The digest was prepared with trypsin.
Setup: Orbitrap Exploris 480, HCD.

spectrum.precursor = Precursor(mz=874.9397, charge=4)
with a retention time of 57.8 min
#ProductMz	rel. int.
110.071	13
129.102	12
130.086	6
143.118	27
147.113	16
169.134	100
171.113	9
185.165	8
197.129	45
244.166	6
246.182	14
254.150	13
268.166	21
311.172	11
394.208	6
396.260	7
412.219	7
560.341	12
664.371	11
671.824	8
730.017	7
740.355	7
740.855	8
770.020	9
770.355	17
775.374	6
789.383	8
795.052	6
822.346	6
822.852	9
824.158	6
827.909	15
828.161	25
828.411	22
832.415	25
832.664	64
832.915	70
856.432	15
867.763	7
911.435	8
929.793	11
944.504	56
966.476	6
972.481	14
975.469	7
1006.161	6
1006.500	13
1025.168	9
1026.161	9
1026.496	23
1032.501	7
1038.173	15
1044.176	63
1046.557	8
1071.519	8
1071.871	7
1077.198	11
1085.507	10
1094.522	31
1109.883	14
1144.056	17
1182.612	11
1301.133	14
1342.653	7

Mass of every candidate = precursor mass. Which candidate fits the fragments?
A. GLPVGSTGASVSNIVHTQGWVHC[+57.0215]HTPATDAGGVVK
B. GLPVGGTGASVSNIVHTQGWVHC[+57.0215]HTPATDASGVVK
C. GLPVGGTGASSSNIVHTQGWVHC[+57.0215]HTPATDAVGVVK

GLPVGGTGASVSNIVHTQGWVHC[+57.0215]HTPATDASGVVK, option B.

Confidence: 99%
Ion assignments:
imm. H	110.071
y1-H2O	129.102
y1-NH3	130.086
a2	143.118
y1	147.113
internal-PV-CO	169.134
b2	171.113
internal-PV	197.129
y2	246.182
internal-PVG	254.150
b3	268.166
internal-PVGG	311.172
internal-PVGGT	412.219
y6	560.341
y13²⁺	671.824
y20³⁺	730.017
y14²⁺	740.355
y14²⁺ isotope	740.855
y33⁴⁺	832.415
y33⁴⁺ isotope	832.664
y33⁴⁺ 2nd isotope	832.915
y24³⁺	867.763
y17²⁺	911.435
y26³⁺	929.793
y10	944.504
y28³⁺	972.481
y18²⁺	975.469
y29³⁺	1006.161
y29³⁺ isotope	1006.500
y30³⁺	1025.168
b31³⁺	1032.501
y31³⁺	1044.176
y32³⁺	1077.198
y20-H2O²⁺	1085.507
y20²⁺	1094.522
y21²⁺	1144.056
y12	1182.612
y24²⁺	1301.133
y13	1342.653